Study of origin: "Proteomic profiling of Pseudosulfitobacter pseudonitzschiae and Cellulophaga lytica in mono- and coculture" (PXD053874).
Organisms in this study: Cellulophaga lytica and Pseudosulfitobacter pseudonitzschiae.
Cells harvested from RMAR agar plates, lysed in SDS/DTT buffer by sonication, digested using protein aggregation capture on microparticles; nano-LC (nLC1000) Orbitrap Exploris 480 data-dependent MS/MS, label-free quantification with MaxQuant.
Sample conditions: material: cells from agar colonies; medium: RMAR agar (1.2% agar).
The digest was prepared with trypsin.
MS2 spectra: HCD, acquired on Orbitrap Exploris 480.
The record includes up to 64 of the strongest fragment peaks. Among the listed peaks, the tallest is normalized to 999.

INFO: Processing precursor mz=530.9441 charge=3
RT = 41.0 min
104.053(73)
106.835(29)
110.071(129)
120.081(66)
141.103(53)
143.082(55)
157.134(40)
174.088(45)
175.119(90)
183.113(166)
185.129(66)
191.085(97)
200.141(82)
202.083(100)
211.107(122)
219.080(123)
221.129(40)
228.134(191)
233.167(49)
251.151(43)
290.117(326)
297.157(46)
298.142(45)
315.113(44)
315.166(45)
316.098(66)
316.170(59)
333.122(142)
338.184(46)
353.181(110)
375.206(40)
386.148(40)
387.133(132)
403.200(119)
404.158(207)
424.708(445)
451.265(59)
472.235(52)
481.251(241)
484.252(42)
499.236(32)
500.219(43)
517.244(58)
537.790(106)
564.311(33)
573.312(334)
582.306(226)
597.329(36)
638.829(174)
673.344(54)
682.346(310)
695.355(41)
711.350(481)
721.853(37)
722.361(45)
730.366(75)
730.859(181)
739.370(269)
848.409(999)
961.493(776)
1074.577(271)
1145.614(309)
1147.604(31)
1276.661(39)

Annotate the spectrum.
104.053 = imm(M), 110.071 = imm(H), 157.134 = int. AI-CO, 174.088 = int. NS-CO, 175.119 = y1, 185.129 = int. AI, 191.085 = int. SM-CO, 200.141 = a2, 202.083 = int. NS, 211.107 = b2-NH3, 219.080 = int. SM, 228.134 = b2, 251.151 = int. IH, 290.117 = int. SMA, 297.157 = b3-H2O, 298.142 = b3-NH3, 315.113 = int. NSM-H2O, 315.166 = b3, 316.170 = int. MAI, 333.122 = int. NSM, 338.184 = y2, 403.200 = int. SMAI, 404.158 = int. NSMA, 424.708 = y6++, 451.265 = y3, 481.251 = y7++, 499.236 = b5-H2O, 500.219 = b5-NH3, 517.244 = b5, 537.790 = y8++, 564.311 = y9-H2O++, 573.312 = y9++, 582.306 = y4, 638.829 = y10++, 673.344 = y11-H2O++, 682.346 = y11++, 711.350 = y5, 730.366 = y12-H2O++, 730.859 = y12-NH3++, 739.370 = y12++, 848.409 = y6, 961.493 = y7, 1074.577 = y8, 1145.614 = y9, 1276.661 = y10

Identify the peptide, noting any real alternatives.
INSMAIIHEMLYR (99%)

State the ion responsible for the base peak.
m/z 848.409 = y6; the last 6 residues (HEMLYR), charge 1+.

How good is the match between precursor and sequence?
The error is +2.9 ppm relative to the theoretical m/z of 530.9425.

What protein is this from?
histidine kinase (Celly_3115, F0RDX7, Cellulophaga lytica), residues 360 to 372.